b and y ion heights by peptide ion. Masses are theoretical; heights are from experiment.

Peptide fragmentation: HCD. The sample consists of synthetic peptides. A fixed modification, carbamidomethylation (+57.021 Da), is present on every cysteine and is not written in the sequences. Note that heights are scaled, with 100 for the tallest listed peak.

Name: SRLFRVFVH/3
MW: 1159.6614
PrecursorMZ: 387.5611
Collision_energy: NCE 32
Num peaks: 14
156.077 100 y1
244.140 8 b2
255.145 6 y2
330.701 29 b5++
357.224 7 b3
380.235 17 b6++
402.214 5 y3
402.729 3 y6++
453.769 63 b7++
459.271 8 y7++
501.282 3 y4
503.303 25 b8++
504.293 9 b4
906.531 5 b7

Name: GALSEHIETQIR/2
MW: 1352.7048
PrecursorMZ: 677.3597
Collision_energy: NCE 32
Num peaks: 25
129.066 6 b2
175.119 27 y1
242.150 26 b3
288.203 8 y2
329.182 13 b4
416.262 10 y3
448.751 99 y7++
458.225 4 b5
513.272 14 y8++
517.309 42 y4
556.788 57 y9++
595.283 35 b6
613.330 39 y10++
646.352 100 y5
648.849 10 y11++
708.367 17 b7
759.436 88 y6
837.410 7 b8
896.495 63 y7
938.458 4 b9
1025.537 23 y8
1066.516 3 b10
1112.569 40 y9
1179.600 2 b11
1225.654 4 y10

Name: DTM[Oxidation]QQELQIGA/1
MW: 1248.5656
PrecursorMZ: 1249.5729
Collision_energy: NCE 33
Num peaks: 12
147.076 6 y2
217.082 5 b2
260.160 7 y3
364.117 42 b3
388.219 8 y4
492.176 64 b4
501.303 2 y5
620.234 74 b5
749.277 100 b6
862.361 45 b7
990.420 14 b8
1103.504 6 b9

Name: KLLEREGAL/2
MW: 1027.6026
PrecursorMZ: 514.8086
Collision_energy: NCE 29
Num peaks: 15
132.102 10 y1
203.139 2 y2
242.186 17 b2
355.270 6 b3
385.232 2 b6++
413.743 2 b7++
449.261 25 b8++
450.761 1 y8++
484.313 1 b4
545.304 11 y5
640.414 1 b5
674.347 23 y6
787.431 100 y7
897.515 4 b8
900.515 73 y8

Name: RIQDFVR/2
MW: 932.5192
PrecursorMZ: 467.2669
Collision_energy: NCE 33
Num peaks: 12
175.119 70 y1
270.192 3 b2
274.187 3 y2
330.677 2 b5++
398.251 8 b3
421.256 81 y3
513.278 100 b4
536.283 5 y4
660.346 46 b5
664.341 23 y5
759.415 25 b6
777.425 31 y6

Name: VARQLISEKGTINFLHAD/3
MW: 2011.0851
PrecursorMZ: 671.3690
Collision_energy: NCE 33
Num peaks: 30
134.045 21 y1
171.113 8 b2
205.082 13 y2
284.682 5 b5++
327.214 17 b3
341.224 4 b6++
342.141 100 y3
384.740 4 b7++
455.225 10 y4
513.309 4 b9++
541.819 21 b10++
558.296 13 y10++
568.357 43 b5
592.343 17 b11++
602.293 12 y5
648.885 8 b12++
681.441 82 b6
705.907 23 b13++
716.336 23 y6
768.473 29 b7
779.441 26 b14++
829.420 12 y7
835.983 22 b15++
897.515 70 b8
904.513 8 b16++
930.468 9 y8
987.489 38 y9
1025.610 13 b9
1115.584 5 y10
1331.659 5 y12

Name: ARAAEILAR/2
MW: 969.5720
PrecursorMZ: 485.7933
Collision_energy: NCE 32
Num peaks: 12
175.119 62 y1
228.146 17 b2
246.156 8 y2
450.275 7 y8++
472.324 26 y4
499.262 45 b5
601.367 20 y5
612.346 55 b6
672.404 27 y6
725.430 43 b7
743.441 100 y7
796.468 40 b8

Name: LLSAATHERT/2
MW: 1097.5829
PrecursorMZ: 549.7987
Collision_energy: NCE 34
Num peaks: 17
227.175 27 b2
276.167 7 y2
314.207 7 b3
322.162 5 y5++
357.680 9 y6++
385.245 1 b4
393.199 9 y7++
405.209 7 y3
436.715 33 y8++
490.270 1 b9++
493.257 14 y9++
542.268 17 y4
643.316 23 y5
714.353 27 y6
785.390 20 y7
872.422 100 y8
985.506 9 y9